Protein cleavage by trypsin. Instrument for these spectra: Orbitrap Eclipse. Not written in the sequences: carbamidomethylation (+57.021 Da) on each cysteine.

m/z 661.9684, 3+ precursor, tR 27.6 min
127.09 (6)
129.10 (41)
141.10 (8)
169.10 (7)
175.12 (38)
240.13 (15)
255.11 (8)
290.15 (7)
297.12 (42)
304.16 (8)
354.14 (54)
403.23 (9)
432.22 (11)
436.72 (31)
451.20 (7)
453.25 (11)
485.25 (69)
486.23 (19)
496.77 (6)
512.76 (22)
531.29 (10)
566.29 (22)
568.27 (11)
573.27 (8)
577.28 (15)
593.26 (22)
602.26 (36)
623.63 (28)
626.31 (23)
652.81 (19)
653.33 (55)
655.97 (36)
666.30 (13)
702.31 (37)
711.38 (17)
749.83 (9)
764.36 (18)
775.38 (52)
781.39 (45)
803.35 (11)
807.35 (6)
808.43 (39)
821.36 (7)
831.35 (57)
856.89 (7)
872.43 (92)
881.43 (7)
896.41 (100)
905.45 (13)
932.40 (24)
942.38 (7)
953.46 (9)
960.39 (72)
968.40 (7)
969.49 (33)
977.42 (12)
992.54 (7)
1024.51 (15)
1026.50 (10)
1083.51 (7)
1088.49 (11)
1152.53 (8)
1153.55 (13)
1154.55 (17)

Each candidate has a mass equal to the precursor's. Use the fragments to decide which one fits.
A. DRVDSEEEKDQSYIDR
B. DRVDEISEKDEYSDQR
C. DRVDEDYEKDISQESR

A, peptide DRVDSEEEKDQSYIDR. Matching b and y ions: 22 for A, 5 for B and 5 for C.

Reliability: firm
Fragment matches: 175.12 (y(1) +R) | 290.15 (y(2) +D) | 403.23 (y(3) +I) | 566.29 (y(4) +Y) | 653.33 (y(5) +S) | 781.39 (y(6) +Q) | 896.41 (y(7) +D) | 1024.51 (y(8) +K) | 512.76 (y(8)²⁺) | 1153.55 (y(9) +E) | 577.28 (y(9)²⁺) | 749.83 (y(12)²⁺ +SEE) | 807.35 (y(13)²⁺ +D) | 856.89 (y(14)²⁺ +V) | 623.63 (y(15)³⁺ +R) | 486.23 (b(4)) | 573.27 (b(5) +S) | 702.31 (b(6) +E) | 831.35 (b(7) +E) | 960.39 (b(8) +E) | 1088.49 (b(9) +K) | 602.26 (b(10)²⁺ +D) | 666.30 (b(11)²⁺ +Q) | 764.36 (y(6)-NH3) | 568.27 (y(9)-H2O²⁺) | 255.11 (b(2)-NH3) | 942.38 (b(8)-H2O) | 593.26 (b(10)-H2O²⁺) | 803.35 (a(7)) | 932.40 (a(8)) | 655.97 (precursor-H2O³⁺) | 1154.55 (y(9)+i)